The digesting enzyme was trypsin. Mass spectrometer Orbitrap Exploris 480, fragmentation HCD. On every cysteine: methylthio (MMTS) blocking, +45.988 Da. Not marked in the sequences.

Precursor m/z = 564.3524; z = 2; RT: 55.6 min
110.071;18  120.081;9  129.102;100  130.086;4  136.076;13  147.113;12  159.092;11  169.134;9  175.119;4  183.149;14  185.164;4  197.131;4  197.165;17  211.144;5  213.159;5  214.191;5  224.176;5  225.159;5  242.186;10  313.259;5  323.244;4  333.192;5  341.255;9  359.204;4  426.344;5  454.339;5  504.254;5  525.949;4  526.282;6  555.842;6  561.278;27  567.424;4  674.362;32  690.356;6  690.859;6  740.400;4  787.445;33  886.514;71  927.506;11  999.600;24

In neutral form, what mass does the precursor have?
1126.690 Da, obtained as 2 × (m/z − 1.00728).

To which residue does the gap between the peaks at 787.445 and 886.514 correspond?
Subtraction gives 99.069, which matches the residue mass of valine (V) (99.068).

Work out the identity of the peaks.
{"147.113": "y1", "333.192": "y2", "504.254": "y4", "561.278": "y5", "674.362": "y6", "787.445": "y7", "886.514": "y8", "999.600": "y9", "242.186": "b2", "341.255": "b3", "454.339": "b4", "567.424": "b5", "129.102": "y1-H2O", "130.086": "y1-NH3", "224.176": "b2-H2O", "225.159": "b2-NH3", "323.244": "b3-H2O", "214.191": "a2", "313.259": "a3", "426.344": "a4", "555.842": "precursor-NH3^2+", "185.164": "IV-CO internal", "213.159": "IV internal", "159.092": "imm W"}

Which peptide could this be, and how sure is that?
KIVILGGNWK [99%]

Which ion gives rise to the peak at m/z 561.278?
Peak m/z 561.278 -> y5: the last 5 residues (GGNWK), charge 1+.

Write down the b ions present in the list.
b2, b3, b4 and b5.

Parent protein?
Similar to SEC14 (S. cerevisiae)-like 2 (Predicted), isoform CRA_a (RGD1565810_predicted, A6IKE3), residues 162 to 171 (shared; other genes: 1).

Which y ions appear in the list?
y1, y2, y4, y5, y6, y7, y8 and y9.